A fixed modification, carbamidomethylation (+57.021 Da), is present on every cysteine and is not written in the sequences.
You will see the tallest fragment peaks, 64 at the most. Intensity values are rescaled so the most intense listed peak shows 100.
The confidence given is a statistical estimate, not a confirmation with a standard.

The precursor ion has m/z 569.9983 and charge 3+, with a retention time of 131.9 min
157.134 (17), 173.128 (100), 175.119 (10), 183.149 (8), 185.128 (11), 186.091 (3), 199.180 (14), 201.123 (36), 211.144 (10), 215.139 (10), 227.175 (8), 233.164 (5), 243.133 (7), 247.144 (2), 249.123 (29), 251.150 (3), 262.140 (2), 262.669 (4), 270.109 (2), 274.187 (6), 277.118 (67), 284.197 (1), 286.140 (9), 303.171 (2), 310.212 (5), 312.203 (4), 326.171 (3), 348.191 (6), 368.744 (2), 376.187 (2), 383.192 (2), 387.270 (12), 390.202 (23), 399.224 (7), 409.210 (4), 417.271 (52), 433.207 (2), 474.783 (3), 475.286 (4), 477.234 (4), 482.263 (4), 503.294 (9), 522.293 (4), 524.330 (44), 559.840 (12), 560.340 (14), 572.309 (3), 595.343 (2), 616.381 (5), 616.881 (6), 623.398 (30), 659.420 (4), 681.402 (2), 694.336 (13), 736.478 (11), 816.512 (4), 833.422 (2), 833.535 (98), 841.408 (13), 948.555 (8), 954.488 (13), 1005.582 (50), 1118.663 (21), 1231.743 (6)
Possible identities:
- TVFELLGDPLVHLVR [99%]
Mods: none
Chemical formula: C80H130N20O21
Calculated monoisotopic mass: 1706.9719 Da
Precursor error: +0.7 ppm
Explained intensity: 90%
Cleavages seen: 13 of 14
Observed mass: 1706.973 Da
Stretches of unproven order: T1-V2
Peak labels: 173.128: a2, 175.119: y1, 183.149: int(PL-28), 199.180: int(LL-28), 201.123: b2, 211.144: int(PL), 215.139: int(EL-28), 227.175: int(LL), 243.133: int(EL), 247.144: int(VF), 249.123: int(FE-28), 251.150: int(HL), 262.669: y4^2+, 270.109: int(GDP), 274.187: y2, 277.118: int(FE), 284.197: int(LLG), 286.140: int(LGD), 310.212: int(PLV), 312.203: y5^2+, 326.171: int(DPL), 348.191: b3, 368.744: y6^2+, 376.187: int(VFE), 383.192: int(LGDP), 387.270: y3, 390.202: int(FEL), 399.224: int(LLGD), 417.271: y7^2+, 474.783: y8^2+, 477.234: b4, 503.294: y9^2+, 524.330: y4, 559.840: y10^2+, 560.340: y10^2+ iso1, 572.309: b5-18, 616.381: y11^2+, 616.881: y11^2+ iso1, 623.398: y5, 659.420: int(PLVHLV), 736.478: y6, 816.512: y7-17, 833.535: y7, 948.555: y8, 954.488: b9-18, 1005.582: y9, 1118.663: y10, 1231.743: y11
Probable second peptide in the scan: AILFGDLFDK/2 at m/z 569.81, with 185.128: b2, 262.140: y2, 409.210: y3, 522.293: y4, 694.336: y6, 841.408: y7

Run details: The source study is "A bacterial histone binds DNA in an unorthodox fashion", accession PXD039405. Protein digestion was performed with trypsin. Fragmentation = HCD.